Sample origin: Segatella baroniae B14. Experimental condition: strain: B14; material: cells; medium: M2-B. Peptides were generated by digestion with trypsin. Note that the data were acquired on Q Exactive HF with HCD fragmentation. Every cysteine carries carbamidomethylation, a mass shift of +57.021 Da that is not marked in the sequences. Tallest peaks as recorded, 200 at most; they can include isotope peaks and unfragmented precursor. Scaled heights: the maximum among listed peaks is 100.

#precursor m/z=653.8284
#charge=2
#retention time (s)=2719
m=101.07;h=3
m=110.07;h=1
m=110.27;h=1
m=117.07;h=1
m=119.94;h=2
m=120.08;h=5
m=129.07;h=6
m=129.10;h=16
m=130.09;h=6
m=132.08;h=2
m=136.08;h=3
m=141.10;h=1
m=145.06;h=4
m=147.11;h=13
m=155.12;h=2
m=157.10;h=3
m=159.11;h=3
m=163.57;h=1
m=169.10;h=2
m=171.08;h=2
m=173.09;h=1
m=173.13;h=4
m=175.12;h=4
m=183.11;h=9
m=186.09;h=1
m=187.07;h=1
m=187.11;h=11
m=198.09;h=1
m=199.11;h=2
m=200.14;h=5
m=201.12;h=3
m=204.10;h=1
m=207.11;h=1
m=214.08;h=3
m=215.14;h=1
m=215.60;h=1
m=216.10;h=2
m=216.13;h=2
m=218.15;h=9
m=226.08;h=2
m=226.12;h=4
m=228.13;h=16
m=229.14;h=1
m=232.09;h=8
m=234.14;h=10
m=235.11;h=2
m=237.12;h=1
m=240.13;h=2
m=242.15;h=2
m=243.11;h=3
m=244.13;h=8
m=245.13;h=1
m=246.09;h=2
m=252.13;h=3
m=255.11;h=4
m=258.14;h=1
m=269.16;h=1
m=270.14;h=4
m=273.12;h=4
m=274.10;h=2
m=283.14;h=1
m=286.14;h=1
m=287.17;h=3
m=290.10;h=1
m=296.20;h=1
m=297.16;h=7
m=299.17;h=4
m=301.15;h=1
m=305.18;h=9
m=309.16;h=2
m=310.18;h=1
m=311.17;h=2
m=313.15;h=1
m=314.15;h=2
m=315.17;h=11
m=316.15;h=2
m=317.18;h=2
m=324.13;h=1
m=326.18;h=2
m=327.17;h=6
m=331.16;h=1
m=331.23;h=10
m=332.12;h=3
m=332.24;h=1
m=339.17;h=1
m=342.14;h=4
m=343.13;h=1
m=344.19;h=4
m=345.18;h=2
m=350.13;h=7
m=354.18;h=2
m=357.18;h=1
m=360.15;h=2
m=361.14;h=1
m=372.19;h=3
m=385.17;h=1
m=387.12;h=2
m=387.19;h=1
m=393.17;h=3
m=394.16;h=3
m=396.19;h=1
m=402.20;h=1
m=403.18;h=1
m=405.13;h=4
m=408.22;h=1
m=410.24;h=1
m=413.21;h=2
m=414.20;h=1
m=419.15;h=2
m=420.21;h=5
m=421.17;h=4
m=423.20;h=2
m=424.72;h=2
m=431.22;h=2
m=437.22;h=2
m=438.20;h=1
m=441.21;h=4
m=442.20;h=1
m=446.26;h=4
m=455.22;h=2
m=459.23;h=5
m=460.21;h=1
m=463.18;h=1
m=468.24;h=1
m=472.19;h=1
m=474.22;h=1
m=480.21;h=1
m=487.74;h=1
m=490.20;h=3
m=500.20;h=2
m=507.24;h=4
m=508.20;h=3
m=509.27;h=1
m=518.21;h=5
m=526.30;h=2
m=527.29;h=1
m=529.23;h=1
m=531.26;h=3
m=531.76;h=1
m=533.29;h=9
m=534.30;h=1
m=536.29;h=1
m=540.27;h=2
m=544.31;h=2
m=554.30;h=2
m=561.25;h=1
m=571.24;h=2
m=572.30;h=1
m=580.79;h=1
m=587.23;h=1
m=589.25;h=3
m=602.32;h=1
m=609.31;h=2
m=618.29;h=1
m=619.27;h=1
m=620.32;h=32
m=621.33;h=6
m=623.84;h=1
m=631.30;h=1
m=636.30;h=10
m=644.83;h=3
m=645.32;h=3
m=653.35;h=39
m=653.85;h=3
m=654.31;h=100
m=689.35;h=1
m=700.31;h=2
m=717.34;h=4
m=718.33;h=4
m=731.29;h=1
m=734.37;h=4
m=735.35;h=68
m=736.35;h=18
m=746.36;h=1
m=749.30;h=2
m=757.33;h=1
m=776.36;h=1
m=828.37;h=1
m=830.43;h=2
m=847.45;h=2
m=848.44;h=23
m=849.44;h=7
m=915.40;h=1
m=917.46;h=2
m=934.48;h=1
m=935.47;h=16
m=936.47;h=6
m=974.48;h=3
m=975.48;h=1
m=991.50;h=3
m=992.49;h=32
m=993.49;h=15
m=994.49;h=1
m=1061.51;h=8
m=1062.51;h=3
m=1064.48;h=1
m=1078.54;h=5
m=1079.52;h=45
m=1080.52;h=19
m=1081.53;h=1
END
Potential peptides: {"AGVSGSLN[Deamidated]SSDLAK": "99%"}
Modifications: deamidation on N8; Calculated monoisotopic mass: 1305.6412 Da; Precursor mass error: +0.8 ppm; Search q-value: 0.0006; Source protein: Putative lipoprotein (PBR_0364, D8DY15); Observed mass: 1305.642 Da; Order not fixed by the main ion series: A1-G2
Assignments:
735.35	y7
1079.52	y11
620.32	y6
992.49	y10
848.44	y8
1080.52	y11 iso1
736.35	y7 iso1
935.47	y9
228.13	b3
129.10	y1-H2O
993.49	y10 iso1
147.11	y1
315.17	b4
187.11	internal VS
331.23	y3
533.29	y5
218.15	y2
232.09	internal SGS
244.13	internal GVS
1061.51	y11-H2O
849.44	y8 iso1
297.16	b4-H2O
621.33	y6 iso1
129.07	b2
936.47	y9 iso1
130.09	y1-NH3
200.14	a3
226.12	internal GVS-H2O
344.19	a5
441.21	b6-H2O
405.13	internal N[Deamidated]SSD
145.06	internal SG
446.26	y4
717.34	y7-H2O
718.33	y7-NH3
201.12	y2-NH3
159.11	internal VS-CO
287.17	a4
531.26	y11-H2O(2+)
214.08	internal SGS-H2O
974.48	y10-H2O
644.83	prec-H2O(2+)
157.10	internal GV
645.32	prec-H2O(2+) iso1
1062.51	y11-H2O iso1
372.19	b5
101.07	a2
424.72	y8(2+)
540.27	y11(2+)
830.43	y8-H2O
169.10	internal VS-H2O
554.30	b7-H2O
609.31	y13-H2O(2+)
917.46	y9-H2O
240.13	internal GSL-H2O
544.31	a7
345.18	internal SGSL
354.18	b5-H2O
975.48	y10-H2O iso1
531.76	y11-H2O(2+) iso1
387.19	internal SDLA
403.18	internal SLN[Deamidated]S
534.30	y5 iso1
229.14	b3 iso1
994.49	y10 iso2
301.15	internal GVSG
117.07	internal SG-CO
580.79	y12-H2O(2+)
1081.53	y11 iso2
757.33	b9-NH3
331.16	internal VSGS
572.30	b7
258.14	internal GSL
332.24	y3 iso1
487.74	y10-H2O(2+)
602.32	y6-H2O
245.13	internal GVS iso1
290.10	internal N[Deamidated]SS
468.24	y9(2+)